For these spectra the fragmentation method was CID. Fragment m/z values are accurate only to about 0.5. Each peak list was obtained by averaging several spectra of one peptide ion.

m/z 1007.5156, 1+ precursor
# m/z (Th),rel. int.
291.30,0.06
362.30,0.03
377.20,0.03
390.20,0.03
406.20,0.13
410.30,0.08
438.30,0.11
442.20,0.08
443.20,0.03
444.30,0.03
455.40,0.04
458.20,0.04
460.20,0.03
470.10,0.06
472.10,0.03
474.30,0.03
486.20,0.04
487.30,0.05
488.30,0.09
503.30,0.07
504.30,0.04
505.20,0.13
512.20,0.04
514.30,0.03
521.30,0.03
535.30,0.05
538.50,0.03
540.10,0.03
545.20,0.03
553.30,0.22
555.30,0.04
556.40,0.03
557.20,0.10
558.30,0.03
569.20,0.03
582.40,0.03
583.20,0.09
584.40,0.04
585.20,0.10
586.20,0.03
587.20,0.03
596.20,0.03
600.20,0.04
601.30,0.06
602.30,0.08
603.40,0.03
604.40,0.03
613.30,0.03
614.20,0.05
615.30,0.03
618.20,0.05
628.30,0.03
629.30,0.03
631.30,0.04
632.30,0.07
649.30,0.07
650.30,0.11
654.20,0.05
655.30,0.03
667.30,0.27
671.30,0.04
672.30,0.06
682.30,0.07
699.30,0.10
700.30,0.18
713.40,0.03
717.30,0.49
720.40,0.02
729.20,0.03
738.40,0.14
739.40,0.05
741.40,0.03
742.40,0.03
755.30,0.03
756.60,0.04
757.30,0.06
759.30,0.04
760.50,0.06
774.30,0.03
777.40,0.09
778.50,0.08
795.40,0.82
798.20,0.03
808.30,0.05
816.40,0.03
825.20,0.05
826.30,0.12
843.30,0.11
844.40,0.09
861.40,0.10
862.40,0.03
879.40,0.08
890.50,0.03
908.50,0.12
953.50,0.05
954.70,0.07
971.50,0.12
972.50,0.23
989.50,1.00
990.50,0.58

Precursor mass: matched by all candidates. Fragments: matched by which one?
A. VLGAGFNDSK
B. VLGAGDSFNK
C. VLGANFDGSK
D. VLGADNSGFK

Option C. Match counts for b and y ions: 7 for A, 6 for B, 12 for C and 6 for D.

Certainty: confident, 99%
Matched peaks:
y4 406.20
y5 553.30
y6-NH3 650.30
y6 667.30
b7-H2O 699.30
b7 717.30
y7 738.40
y7 isotope 739.40
y8-H2O 777.40
y8 795.40
b9 861.40
b9 isotope 862.40
y9 908.50
prec-H2O 989.50